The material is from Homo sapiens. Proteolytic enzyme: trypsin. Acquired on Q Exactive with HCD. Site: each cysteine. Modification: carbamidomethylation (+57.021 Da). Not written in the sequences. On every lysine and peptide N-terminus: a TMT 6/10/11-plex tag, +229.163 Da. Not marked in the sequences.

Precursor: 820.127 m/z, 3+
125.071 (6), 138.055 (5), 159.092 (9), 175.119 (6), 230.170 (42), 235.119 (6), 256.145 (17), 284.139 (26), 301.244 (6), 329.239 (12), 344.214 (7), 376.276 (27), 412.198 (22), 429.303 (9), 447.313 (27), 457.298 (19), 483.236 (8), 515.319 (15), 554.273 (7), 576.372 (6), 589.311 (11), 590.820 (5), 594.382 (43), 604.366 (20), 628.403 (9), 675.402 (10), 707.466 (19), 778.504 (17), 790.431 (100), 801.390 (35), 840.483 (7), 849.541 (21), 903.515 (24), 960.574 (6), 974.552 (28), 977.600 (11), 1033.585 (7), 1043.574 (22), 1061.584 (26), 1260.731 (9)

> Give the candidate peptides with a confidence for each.
GGLFADIASHPWQAAIFAK
ID confidence: firm

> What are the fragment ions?
y1 376.276; y2 447.313; y3 594.382; y4 707.466; y5 778.504; y6 849.541; y7 977.600; y9 1260.731; b2 344.214; b3 457.298; b4 604.366; b5 675.402; b6 790.431; b7 903.515; b8 974.552; b9 1061.584; y3-18 576.372; y7-17 960.574; b9-18 1043.574; b10-18(2+) 590.820; a3 429.303; a9 1033.585; int. HP 235.119; int. PW-28 256.145; int. PW 284.139; int. PWQ 412.198; int. PWQA 483.236; int. PWQAA 554.273; imm(W) 159.092; tag ion 230.170
Further peaks fit a co-eluting peptide: VWIPDPDEVWR (2+), giving y1 175.119; b2 515.319; y4 589.311; b3 628.403; y6 801.390; b5 840.483